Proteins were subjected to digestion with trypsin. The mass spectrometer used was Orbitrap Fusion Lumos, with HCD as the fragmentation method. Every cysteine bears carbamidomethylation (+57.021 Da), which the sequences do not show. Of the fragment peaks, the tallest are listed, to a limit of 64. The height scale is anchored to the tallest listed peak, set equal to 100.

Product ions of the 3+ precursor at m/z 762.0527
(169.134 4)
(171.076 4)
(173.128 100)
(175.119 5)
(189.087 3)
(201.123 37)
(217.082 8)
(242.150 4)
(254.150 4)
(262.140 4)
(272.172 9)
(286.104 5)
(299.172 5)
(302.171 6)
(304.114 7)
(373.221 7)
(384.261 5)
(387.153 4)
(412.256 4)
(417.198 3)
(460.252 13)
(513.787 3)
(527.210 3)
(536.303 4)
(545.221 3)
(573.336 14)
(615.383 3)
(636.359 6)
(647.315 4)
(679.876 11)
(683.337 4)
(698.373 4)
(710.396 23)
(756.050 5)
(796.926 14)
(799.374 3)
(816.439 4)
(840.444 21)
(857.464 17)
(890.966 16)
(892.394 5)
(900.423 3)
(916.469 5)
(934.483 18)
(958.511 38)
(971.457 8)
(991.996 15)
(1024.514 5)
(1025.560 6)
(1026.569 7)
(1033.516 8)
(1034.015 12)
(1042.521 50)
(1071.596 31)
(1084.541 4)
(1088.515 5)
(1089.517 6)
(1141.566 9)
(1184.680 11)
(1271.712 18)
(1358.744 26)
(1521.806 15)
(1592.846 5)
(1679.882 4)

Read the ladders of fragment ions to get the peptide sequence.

The precursor sits at m/z 762.0527 with charge 3+, so the neutral mass is 2283.136 Da.

Start at 19.018 (water plus a proton) and follow the y series from the C-terminus:
y1 175.119: +156.101 = R
y2 272.172: +97.053 = P
y3 373.221: +101.049 = T
y4 460.252: +87.031 = S
y5 573.336: +113.084 = L/I
y6 710.396: +137.060 = H
y7 857.464: +147.068 = F
y8 958.511: +101.047 = T
y9 1071.596: +113.085 = L/I
y10 1184.680: +113.084 = L/I
y11 1271.712: +87.032 = S
y12 1358.744: +87.032 = S
y13 1521.806: +163.062 = Y
y14 1592.846: +71.040 = A
y15 1679.882: +87.036 = S
Final y -> MH+: 604.26 = an unread stretch

In the b series, reading runs from the N-terminus and begins at a proton (1.007):
b2 201.123: +200.116 = maybe L/I + S, or T + V; order not shown
b3 302.171: +101.048 = T
b4 417.198: +115.027 = D

From b 417.198, y 1679.882 and the neutral mass: 188.07 = maybe G + M, or S + T; order not shown

Putting the steps together: {200.116}TD{188.07}SAYSSLLTFHLSTPR. This is not a full sequence. I and L are not distinguished.

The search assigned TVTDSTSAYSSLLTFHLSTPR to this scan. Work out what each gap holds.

Gap 200.116 -> TV (200.116)
Gap 188.07 -> ST (188.080)
The whole peptide comes to 2283.138 Da, against 2283.136 measured.

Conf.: confident, 99%
Assigned peaks: {"171.076": "internal ST-H2O", "173.128": "a2", "175.119": "y1", "189.087": "internal ST", "201.123": "b2", "217.082": "internal TD", "272.172": "y2", "286.104": "internal TDS-H2O", "302.171": "b3", "304.114": "internal TDS", "373.221": "y3", "417.198": "b4", "460.252": "y4", "536.303": "y9 2+", "573.336": "y5", "636.359": "y11 2+", "679.876": "y12 2+", "710.396": "y6", "756.050": "p-H2O 3+", "796.926": "y14 2+", "840.444": "y15 2+", "857.464": "y7", "890.966": "y16 2+", "934.483": "y17 2+", "958.511": "y8", "991.996": "y18 2+", "1033.516": "y19-H2O 2+", "1034.015": "y19-NH3 2+", "1042.521": "y19 2+", "1071.596": "y9", "1184.680": "y10", "1271.712": "y11", "1358.744": "y12", "1521.806": "y13", "1592.846": "y14", "1679.882": "y15"}